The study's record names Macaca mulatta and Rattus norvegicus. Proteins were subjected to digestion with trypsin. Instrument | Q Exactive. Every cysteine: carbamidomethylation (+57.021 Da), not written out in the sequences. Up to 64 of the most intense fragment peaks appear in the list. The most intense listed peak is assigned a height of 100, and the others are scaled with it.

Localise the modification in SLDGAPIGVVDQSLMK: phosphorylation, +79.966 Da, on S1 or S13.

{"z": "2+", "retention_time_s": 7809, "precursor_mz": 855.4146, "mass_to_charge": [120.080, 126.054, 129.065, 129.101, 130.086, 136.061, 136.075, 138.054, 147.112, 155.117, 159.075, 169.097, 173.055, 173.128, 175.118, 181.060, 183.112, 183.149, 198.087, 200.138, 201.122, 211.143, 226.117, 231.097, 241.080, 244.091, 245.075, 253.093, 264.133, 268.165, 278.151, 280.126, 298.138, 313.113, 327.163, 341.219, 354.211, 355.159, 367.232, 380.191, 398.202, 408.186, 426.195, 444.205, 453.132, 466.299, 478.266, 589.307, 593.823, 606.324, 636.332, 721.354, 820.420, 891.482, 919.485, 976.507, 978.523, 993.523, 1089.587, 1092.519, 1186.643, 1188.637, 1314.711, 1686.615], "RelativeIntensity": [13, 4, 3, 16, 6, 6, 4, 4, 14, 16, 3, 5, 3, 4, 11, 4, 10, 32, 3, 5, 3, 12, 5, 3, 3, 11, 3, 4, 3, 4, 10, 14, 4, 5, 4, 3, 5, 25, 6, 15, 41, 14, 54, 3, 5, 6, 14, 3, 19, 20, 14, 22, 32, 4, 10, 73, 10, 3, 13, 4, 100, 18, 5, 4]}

A fit to y7 at 820.420, y9 at 976.507 and y11 at 1186.643 is obtained with S1 and not with S13. The modification resides on S1; written in full, S[Phospho]LDGAPIGVVDQSLMK.

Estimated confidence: 99%
Assigned peaks: {"y11": 1186.643, "y9": 976.507, "b5-H3PO4": 426.195, "y7": 820.420, "int. PI-CO": 183.149, "b4-H3PO4": 355.159, "y6": 721.354, "y5": 606.324, "y11²⁺": 593.823, "y1-H2O": 129.101, "y1": 147.112, "y4": 478.266, "b7-H3PO4": 636.332, "y10": 1089.587, "int. PI": 211.143, "int. DQ": 244.091, "b2-H3PO4": 183.112, "y2": 278.151, "y8": 919.485, "y1-NH3": 130.086, "int. PIGV": 367.232, "int. PIGVV": 466.299, "int. GAP": 226.117, "y13": 1314.711, "int. AP": 169.097, "b4": 453.132, "int. SL-CO": 173.128, "b3-H3PO4": 298.138, "b10-H3PO4": 891.482, "a2": 253.093, "int. PIG": 268.165, "int. DQSL": 444.205, "int. DG": 173.055, "int. SL": 201.122, "int. GA": 129.065}